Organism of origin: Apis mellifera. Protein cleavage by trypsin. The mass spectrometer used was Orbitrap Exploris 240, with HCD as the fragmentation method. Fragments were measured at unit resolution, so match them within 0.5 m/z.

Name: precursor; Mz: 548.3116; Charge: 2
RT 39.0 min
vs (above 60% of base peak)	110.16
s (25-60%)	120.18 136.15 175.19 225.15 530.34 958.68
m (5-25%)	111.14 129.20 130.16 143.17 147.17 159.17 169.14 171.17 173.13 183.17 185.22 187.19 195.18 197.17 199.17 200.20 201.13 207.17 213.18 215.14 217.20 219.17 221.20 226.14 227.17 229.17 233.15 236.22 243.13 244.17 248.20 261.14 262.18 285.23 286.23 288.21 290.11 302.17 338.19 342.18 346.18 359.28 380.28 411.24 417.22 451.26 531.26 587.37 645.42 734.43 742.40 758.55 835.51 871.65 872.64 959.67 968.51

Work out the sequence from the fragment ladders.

At charge 2+, a precursor m/z of 548.3116 gives a neutral mass of 1094.609 Da.

From the C-terminus, the y series, with water plus one proton (19.018) as its origin:
y1 175.19: +156.17 = R
y3 417.22: +242.03 = a gap that fits E + L/I, or K/Q + N (order open)
y4 530.34: +113.12 = L/I
y5 645.42: +115.08 = D
y6 758.55: +113.13 = L/I
y7 871.65: +113.10 = L/I
y8 958.68: +87.03 = S
How far from the last y ion to MH+? 136.94 = H

b ions read from the N-terminal end; the starting point is a proton (1.007):
b2 225.15: +224.14 = a gap that fits H + S (order open)
b3 338.19: +113.04 = L/I
b4 451.26: +113.07 = L/I

That gives HSLLDL<gap 242.03>R; these steps do not settle the rest. L is written for L/I.

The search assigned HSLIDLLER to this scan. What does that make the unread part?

Gap 242.03 -> LE (242.127)
The peptide's calculated mass is 1094.608 Da.

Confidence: high
Fragment annotation:
ion	m/z
y1	175.19
a2	197.17
b2-H2O	207.17
b2	225.15
b3	338.19
y3	417.22
b4	451.26
y4	530.34
y4 13C	531.26
y5	645.42
y6	758.55
y7	871.65
y7 13C	872.64
y8	958.68
y8 13C	959.67